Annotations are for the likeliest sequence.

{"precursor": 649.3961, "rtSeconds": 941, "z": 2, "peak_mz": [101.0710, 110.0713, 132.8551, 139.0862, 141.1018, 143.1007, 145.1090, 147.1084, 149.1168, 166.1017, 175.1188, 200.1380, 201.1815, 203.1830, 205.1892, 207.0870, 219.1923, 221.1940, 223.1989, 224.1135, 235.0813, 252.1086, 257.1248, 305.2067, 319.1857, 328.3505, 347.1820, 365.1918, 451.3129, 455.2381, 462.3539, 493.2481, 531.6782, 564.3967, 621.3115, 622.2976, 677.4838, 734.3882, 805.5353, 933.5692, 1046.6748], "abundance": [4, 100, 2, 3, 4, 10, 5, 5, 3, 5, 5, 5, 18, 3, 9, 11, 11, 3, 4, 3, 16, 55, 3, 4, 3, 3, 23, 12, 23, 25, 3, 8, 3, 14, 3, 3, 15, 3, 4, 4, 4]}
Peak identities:
ion	m/z
y1+ +K[iTRAQ8plex]	451.3129
y2+ +L	564.3967
y3+ +L	677.4838
y4+ +Q	805.5353
y6+ +IQ	1046.6748
b2+ +HN	252.1086
b3+ +I	365.1918
b4+ +Q	493.2481
b5+ +Q	621.3115
b6+ +L	734.3882
b2-NH3+	235.0813
b3-H2O+	347.1820
a2+	224.1135
int QQ	257.1248
imm Q	101.0710
imm H	110.0713
Proposed peptide: HNIQQLLK[iTRAQ8plex]
Chance of being right: 55%
Alternative assignments: HNIQQILK[iTRAQ8plex], probability 40%

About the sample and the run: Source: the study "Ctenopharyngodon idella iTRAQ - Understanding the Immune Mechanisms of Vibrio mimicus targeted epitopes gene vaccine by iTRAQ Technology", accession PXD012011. Origin (species): Ctenopharyngodon idella. The sample was digested using trypsin. Acquired on Q Exactive.